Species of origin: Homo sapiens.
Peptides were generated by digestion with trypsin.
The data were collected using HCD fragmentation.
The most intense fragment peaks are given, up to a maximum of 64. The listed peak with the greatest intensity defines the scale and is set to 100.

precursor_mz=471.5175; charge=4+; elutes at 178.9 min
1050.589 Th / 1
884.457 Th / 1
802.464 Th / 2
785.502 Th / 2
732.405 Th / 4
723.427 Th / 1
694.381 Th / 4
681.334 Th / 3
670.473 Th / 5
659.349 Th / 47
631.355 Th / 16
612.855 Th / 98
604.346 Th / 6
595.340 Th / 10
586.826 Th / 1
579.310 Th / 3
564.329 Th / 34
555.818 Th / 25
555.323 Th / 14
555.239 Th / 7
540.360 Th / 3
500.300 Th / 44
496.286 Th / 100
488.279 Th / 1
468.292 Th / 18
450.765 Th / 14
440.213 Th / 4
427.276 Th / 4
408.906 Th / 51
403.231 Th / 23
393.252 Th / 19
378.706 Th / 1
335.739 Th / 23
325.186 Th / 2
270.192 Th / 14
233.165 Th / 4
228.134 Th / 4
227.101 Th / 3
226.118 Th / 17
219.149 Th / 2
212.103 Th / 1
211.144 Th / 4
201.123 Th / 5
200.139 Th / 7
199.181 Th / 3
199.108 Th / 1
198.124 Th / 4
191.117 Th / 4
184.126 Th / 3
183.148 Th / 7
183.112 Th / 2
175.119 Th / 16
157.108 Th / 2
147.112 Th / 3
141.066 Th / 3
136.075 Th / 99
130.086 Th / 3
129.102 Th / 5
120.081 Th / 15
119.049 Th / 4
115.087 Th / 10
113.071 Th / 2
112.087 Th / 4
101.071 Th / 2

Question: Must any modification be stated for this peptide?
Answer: None.

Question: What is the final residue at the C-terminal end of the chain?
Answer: It is arginine (R).

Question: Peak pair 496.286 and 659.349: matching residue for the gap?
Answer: That is a gap of 163.063, so it matches tyrosine (Y) (residue mass 163.063).

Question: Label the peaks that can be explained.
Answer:
- immonium Q, 101.071
- immonium R-NH3, 112.087
- immonium Y, 136.075
- y1-H2O, 157.108
- y1, 175.119
- internal-LP-CO, 183.148
- b3++, 184.126
- internal-PQ-CO, 198.124
- internal-PE-CO, 199.108
- internal-QV-CO, 200.139
- internal-LP, 211.144
- internal-PQ, 226.118
- internal-PE, 227.101
- internal-QV, 228.134
- b2, 270.192
- internal-PQV, 325.186
- y5++, 335.739
- b6++, 378.706
- y6++, 393.252
- y10+++, 408.906
- y3-NH3, 427.276
- internal-PQVD, 440.213
- y7++, 450.765
- a4, 468.292
- b4, 496.286
- y8++, 500.300
- y4-NH3, 540.360
- internal-PQVDD, 555.239
- y9-H2O++, 555.323
- y9-NH3++, 555.818
- y9++, 564.329
- y10-NH3++, 604.346
- y10++, 612.855
- a5, 631.355
- b5, 659.349
- y5, 670.473
- y11++, 694.381
- y6, 785.502
- b7, 884.457

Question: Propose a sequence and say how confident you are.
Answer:
#1 RLPEYPQVDDLLLRR - very strong

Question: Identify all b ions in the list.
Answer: b2, b3, b4, b5, b6 and b7.

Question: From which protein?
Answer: Translation initiation factor eIF2B subunit delta (EIF2B4, Q9UI10), residues 143 to 157.

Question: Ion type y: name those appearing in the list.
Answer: y1, y5, y6, y7, y8, y9, y10 and y11.